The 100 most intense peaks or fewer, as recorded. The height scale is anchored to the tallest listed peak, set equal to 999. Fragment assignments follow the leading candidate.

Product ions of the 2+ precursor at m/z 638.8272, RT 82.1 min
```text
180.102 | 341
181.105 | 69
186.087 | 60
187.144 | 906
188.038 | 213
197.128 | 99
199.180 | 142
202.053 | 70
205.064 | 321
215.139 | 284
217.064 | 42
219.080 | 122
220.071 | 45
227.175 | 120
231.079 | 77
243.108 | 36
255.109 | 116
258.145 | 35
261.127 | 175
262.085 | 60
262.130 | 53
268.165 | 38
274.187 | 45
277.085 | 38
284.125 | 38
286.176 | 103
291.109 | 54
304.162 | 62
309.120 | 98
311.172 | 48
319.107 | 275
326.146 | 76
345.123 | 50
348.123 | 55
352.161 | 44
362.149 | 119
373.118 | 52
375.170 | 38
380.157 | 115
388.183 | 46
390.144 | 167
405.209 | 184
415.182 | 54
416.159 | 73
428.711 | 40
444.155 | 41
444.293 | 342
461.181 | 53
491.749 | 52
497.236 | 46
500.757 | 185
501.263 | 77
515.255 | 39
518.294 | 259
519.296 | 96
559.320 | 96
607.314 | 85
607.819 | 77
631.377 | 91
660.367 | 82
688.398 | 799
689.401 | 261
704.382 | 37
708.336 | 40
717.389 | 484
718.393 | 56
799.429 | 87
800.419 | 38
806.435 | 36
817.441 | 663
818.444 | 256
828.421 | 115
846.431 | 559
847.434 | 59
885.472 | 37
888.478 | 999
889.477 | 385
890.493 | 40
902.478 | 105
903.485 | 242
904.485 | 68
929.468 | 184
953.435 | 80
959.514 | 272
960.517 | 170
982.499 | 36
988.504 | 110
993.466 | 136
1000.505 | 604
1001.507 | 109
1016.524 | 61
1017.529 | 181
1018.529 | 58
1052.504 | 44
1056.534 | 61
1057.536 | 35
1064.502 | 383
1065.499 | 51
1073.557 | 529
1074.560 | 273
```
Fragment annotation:
y6 704.382
y8 +PT 902.478
y9 +N 1016.524
b2 +LM(+15.99) 261.127
b3 +N 375.170
y2-H2O 258.145
b2-CH4SO 197.128
b3-CH4SO 311.172
b2 13C 262.130
Sequences that fit:
1. LM(+15.99)NPTTDVLEK, 0.90
Modifications: oxidation on M2 | Elemental formula: C54H93N13O20S | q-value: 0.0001 | Protein: O-acetylhomoserine (Thiol)-lyase (cysD, Q8KES8) | Protein positions: 61-71
Likely interfering peptide: GM(+15.99)NAAEGILTER, 2+, precursor 639.31. Ions: b2 205.064, y2 304.162, b3 319.107, b4 390.144, y3 405.209, b5 461.181, y4 518.294, y5 631.377, y6 688.398, y7 817.441, y8 888.478, y9 959.514, y10 1073.557

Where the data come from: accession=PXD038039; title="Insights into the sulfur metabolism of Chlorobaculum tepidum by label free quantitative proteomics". The sample comes from Chlorobaculum tepidum TLS. Sample details: material: whole cell lysate; time: 20 hours post incubation. The enzyme used for digestion was trypsin. These are HCD spectra.